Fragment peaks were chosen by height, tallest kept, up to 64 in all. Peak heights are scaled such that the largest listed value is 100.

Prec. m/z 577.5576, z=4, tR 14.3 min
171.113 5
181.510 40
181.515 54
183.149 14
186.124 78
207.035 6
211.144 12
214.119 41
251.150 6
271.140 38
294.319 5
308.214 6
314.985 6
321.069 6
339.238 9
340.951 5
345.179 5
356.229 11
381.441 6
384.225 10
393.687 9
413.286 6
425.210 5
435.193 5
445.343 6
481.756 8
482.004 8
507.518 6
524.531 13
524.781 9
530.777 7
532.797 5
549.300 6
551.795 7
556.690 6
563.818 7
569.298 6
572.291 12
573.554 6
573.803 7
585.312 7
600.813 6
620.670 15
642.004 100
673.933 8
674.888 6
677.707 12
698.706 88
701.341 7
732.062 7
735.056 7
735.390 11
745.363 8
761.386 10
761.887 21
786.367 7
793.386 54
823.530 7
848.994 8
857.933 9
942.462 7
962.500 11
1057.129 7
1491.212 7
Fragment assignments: 786.367 y8, 393.687 y8++, 701.341 y13++, 793.386 y15++, 962.500 y18++, 642.004 y18+++, 698.706 y20+++, 214.119 b2, 271.140 b3, 384.225 b4, 585.312 y7-CH4SO, 761.386 y15-CH4SO++, 186.124 a2, 356.229 a4, 171.113 int GL, 183.149 int LP-CO, 211.144 int LP, 251.150 int HL, 339.238 int PLK, 572.291 int PSHLH
Best candidate: NVGLPLKPSHLHLDHGAM[+15.9949]AGAR [very likely]
Elemental formula: C100H163N33O28S | Monoisotopic mass: 2306.2066 Da | Explained intensity: 56% | Bond coverage: 6 of 21 | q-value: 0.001 | Species: Chlamydomonas reinhardtii | Measured neutral mass: 2306.201 Da | Order not shown by the fragments: N1-V2, P5-K7, P8-S9, H10-D14, H15-R22

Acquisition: organism=Chlamydomonas reinhardtii. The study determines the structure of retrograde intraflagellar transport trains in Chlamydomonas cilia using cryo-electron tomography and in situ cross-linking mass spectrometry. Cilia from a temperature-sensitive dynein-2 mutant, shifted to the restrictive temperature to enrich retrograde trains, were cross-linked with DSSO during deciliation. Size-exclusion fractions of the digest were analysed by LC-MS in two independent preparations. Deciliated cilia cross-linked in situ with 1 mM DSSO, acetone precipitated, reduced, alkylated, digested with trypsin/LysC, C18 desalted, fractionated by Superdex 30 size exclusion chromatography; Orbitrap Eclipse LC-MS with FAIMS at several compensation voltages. Sample conditions: strain: CC-4422 (dhc1b-3, mt+); genotype: dhc1b-3 temperature-sensitive dynein-2 heavy chain mutant; material: cilia; treatment: 34 °C for 10 hours, in situ DSSO cross-linking; medium: Tris-acetate-phosphate (TAP); extract: DSSO cross-linked peptides, size exclusion chromatography fraction; fraction: SEC A3. Protein digestion was performed with trypsin. Data were collected on Orbitrap Eclipse.